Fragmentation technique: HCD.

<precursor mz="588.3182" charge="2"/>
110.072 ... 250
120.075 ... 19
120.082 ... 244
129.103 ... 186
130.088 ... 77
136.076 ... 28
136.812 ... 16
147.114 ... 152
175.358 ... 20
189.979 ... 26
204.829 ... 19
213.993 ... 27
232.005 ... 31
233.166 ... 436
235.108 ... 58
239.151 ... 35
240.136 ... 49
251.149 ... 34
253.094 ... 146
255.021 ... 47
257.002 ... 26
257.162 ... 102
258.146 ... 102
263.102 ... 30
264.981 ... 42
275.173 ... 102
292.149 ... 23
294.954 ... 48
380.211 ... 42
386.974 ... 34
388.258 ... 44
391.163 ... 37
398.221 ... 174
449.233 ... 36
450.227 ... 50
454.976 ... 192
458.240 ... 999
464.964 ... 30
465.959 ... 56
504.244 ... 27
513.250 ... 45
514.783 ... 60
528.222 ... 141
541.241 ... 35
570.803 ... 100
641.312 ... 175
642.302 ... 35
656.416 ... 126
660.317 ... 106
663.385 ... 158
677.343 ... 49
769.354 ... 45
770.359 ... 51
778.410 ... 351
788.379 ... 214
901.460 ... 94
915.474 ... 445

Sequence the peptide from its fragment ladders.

The precursor's neutral mass is 1174.622 Da, given m/z 588.3182 and charge 2+.

y series (read from the C-terminus; start 19.018, water plus a proton):
y1 147.114: +128.096 = K
y2 275.173: +128.059 = Q
y3 388.258: +113.085 = L/I
y5 663.385: +275.127 = a gap consistent with F + Q, or K + M(+15.99)
y6 778.410: +115.025 = D
y7 915.474: +137.064 = H
How far from the last y ion to MH+? 260.16 = a gap consistent with F + L/I

b series from the N-terminal end, starting value H+ (1.007):
b? 398.221: +397.214 = a gap, not read here
b? 513.250: +115.029 = D
b? 660.317: +147.067 = F
b? 788.379: +128.062 = Q
b? 901.460: +113.081 = L/I
Going from the last b ion to the whole peptide (MH+ minus water): 256.16 = a gap consistent with K + Q

These steps get as far as (260.16 Da)HDFQLQK, leaving the gaps open. Read L as L or I.

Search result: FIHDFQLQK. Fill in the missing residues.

FI accounts for the 260.16 gap (calc. 260.152).
Peptide mass: 1174.613 Da (calculated).

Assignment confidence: 0.99
Peak assignments:
mz,ion
110.072,Imm-H
120.082,Imm-F
129.103,y(1)-H2O
130.088,y(1)-NH3
147.114,y(1)
233.166,a(2)
235.108,internal DF-CO
253.094,internal HD
257.162,y(2)-H2O
258.146,y(2)-NH3
263.102,internal DF
275.173,y(2)
380.211,b(3)-H2O
388.258,y(3)
391.163,internal DFQ
398.221,b(3)
449.233,y(7)-H2O 2+
458.240,y(7) 2+
504.244,internal DFQL
513.250,b(4)
514.783,y(8) 2+
528.222,internal HDFQ
642.302,b(5)-H2O
660.317,b(5)
663.385,y(5)
770.359,b(6)-H2O
778.410,y(6)
788.379,b(6)
901.460,b(7)
915.474,y(7)